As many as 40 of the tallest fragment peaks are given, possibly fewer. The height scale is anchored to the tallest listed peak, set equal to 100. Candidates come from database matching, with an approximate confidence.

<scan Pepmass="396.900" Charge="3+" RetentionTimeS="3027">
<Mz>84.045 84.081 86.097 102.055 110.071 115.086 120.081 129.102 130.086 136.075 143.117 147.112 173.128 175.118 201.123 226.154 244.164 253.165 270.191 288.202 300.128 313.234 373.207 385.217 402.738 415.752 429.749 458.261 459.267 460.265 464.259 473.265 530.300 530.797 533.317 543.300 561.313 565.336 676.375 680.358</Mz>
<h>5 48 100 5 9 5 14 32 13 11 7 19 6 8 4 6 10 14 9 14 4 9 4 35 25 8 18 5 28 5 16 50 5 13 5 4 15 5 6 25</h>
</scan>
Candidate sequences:
1) IRDFRGLSPK [0.99]
PTMs: none
Explained intensity: 68%
Backbone bonds with an ion: 6 of 9
Measured neutral mass: 1187.678 Da
Residues the ladder does not order: I1-R2, F4-G6
Explained peaks: [(84.081, "immonium K-NH3"), (86.097, "immonium L/I"), (120.081, "immonium F"), (129.102, "y1-H2O"), (130.086, "y1-NH3"), (147.112, "y1"), (173.128, "int. LS-CO"), (201.123, "int. LS"), (226.154, "y2-H2O"), (244.164, "y2"), (253.165, "b2-NH3"), (270.191, "b2"), (373.207, "b6^2"), (385.217, "b3"), (402.738, "y7^2"), (429.749, "b7^2"), (464.259, "b8-H2O^2"), (473.265, "b8^2")]

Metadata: Conditions of this sample: organism: Homo sapiens; material: dental calculus (archaeological). Proteolysis: trypsin. Precursors were fragmented using HCD; instrument: Q Exactive Plus.